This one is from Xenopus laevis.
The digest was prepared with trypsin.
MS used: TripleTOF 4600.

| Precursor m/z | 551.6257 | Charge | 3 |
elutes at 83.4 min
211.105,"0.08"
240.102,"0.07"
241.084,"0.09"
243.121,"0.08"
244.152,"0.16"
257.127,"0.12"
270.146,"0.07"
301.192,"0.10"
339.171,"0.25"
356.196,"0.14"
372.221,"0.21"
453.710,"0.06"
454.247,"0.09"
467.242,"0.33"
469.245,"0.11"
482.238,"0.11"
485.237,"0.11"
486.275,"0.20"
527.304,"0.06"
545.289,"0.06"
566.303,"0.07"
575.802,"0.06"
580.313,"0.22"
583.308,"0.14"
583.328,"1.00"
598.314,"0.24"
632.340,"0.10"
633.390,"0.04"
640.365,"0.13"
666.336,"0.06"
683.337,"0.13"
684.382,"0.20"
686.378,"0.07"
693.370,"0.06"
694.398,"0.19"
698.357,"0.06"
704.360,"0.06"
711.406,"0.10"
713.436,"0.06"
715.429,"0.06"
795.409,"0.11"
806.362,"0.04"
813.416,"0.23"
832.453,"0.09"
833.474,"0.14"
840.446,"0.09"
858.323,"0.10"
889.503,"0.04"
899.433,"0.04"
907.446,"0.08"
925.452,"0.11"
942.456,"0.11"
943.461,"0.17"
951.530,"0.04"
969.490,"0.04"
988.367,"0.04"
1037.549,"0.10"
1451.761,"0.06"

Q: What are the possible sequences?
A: EVQQLLEETPNAGPK (99%)

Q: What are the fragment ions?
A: 301.19 (y3) | 372.22 (y4) | 486.28 (y5) | 583.33 (y6) | 813.42 (y8) | 942.46 (y9) | 485.24 (b4) | 598.31 (b5) | 711.41 (b6) | 840.45 (b7) | 969.49 (b8) | 469.25 (y5-NH3) | 566.30 (y6-NH3) | 795.41 (y8-H2O) | 575.80 (y11-H2O 2+) | 704.36 (y13-NH3 2+) | 211.11 (b2-H2O) | 339.17 (b3-H2O) | 580.31 (b5-H2O) | 257.13 (int. QQ) | 356.20 (int. VQQ)

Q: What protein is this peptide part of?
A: NADH dehydrogenase [ubiquinone] 1 beta subcomplex subunit 9 (ndufb9.S, A0A974CKE1), residues 154 to 168.

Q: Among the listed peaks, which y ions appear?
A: y3, y4, y5, y6, y8 and y9.